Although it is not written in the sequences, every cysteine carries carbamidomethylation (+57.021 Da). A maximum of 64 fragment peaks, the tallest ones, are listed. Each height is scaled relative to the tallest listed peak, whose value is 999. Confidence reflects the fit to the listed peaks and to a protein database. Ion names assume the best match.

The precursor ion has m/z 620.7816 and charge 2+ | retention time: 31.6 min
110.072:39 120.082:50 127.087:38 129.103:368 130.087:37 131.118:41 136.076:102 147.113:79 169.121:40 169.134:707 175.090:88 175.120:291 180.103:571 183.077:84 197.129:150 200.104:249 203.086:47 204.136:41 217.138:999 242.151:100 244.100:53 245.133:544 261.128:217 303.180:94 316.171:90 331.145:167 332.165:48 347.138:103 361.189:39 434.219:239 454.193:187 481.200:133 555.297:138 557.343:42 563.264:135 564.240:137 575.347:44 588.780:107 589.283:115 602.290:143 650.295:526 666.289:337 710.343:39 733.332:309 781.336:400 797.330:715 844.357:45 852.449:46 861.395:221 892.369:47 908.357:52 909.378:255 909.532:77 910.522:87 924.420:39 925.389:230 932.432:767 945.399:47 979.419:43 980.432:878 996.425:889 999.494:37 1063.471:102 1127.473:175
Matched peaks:
m/z 175.120: y1
m/z 303.180: y2
m/z 434.219: y3
m/z 563.264: y4
m/z 650.295: y5
m/z 797.330: y6
m/z 925.389: y7
m/z 996.425: y8
m/z 1127.473: y9
m/z 564.240: y9++
m/z 245.133: b2
m/z 316.171: b3
m/z 733.332: y6-CH4SO
m/z 861.395: y7-CH4SO
m/z 908.357: y7-NH3
m/z 454.193: y7-H2O++
m/z 932.432: y8-CH4SO
m/z 1063.471: y9-CH4SO
m/z 217.138: a2
m/z 588.780: p-CH4SO++
m/z 331.145: internal MAQ
m/z 347.138: internal AQM(ox)
m/z 589.283: p-CH4SO++ 13C
Ranking:
1. IMAQM(ox)SEMQR | 0.90
2. IM(ox)AQMSEMQR | 0.10
The site of the modification is ambiguous.
Mods: oxidation on M5; Precursor mass error: +6.2 ppm; Share of listed intensity explained: 54%; Bond coverage: 9 of 9; Protein match: E3 ubiquitin-protein ligase UBR2 (UBR2, Q8IWV8); Position in protein: 1045-1054; Species: Homo sapiens; Observed mass: 1239.549 Da

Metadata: Material from Homo sapiens was analysed. Proteins were digested with trypsin. The technique used to fragment the peptides was HCD.